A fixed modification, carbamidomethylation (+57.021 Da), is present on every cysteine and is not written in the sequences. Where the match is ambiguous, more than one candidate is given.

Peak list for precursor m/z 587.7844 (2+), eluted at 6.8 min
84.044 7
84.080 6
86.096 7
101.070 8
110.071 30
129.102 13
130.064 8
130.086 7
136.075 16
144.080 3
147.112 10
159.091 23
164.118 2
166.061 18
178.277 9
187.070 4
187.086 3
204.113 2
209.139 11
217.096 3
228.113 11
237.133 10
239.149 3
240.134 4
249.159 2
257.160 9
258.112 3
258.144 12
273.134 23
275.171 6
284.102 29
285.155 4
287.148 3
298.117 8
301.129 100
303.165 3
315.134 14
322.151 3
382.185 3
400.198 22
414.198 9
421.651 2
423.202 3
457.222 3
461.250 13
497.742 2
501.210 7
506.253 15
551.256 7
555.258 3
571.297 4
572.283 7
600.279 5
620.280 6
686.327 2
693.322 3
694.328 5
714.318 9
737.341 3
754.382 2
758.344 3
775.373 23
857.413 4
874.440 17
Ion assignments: 84.044 = immonium E-H2O; 84.080 = immonium K-NH3; 101.070 = immonium Q; 110.071 = immonium H; 129.102 = y1-H2O; 130.086 = y1-NH3; 136.075 = immonium Y; 147.112 = y1; 159.091 = immonium W; 187.070 = internal GE; 209.139 = internal HV-CO; 237.133 = internal HV; 257.160 = y2-H2O; 258.144 = y2-NH3; 273.134 = a2; 275.171 = y2; 301.129 = b2; 382.185 = b3-H2O; 400.198 = b3; 414.198 = internal VGEQ; 457.222 = b4; 461.250 = y3; 497.742 = y8-NH3^2+; 501.210 = internal GEQW; 506.253 = y8^2+; 571.297 = y4-H2O; 572.283 = y4-NH3; 686.327 = a6; 714.318 = b6; 758.344 = y6-NH3; 775.373 = y6; 857.413 = y7-NH3; 874.440 = y7
Candidates:
* YHVGEQWQK | firm, 99%
Modifications: none | Calculated monoisotopic mass: 1173.5567 Da | Mass error: -2.1 ppm | Intensity explained: 71% | Bonds covered: 7 of 8 | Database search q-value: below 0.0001 | Source protein: Fibronectin (FN1, P02751) | Location: 2393-2401 | Peptide ends: one end was not made by the enzyme | Stretches of unproven order: E5-Q6

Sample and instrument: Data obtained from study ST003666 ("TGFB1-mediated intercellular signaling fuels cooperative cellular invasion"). The sample comes from Homo sapiens. Conditions of this sample: material: conditioned medium; strain: leader subpopulation. Cleaved with trypsin. Instrument used: Thermo Orbitrap Fusion Lumos Tribrid. Fragmentation used: HCD.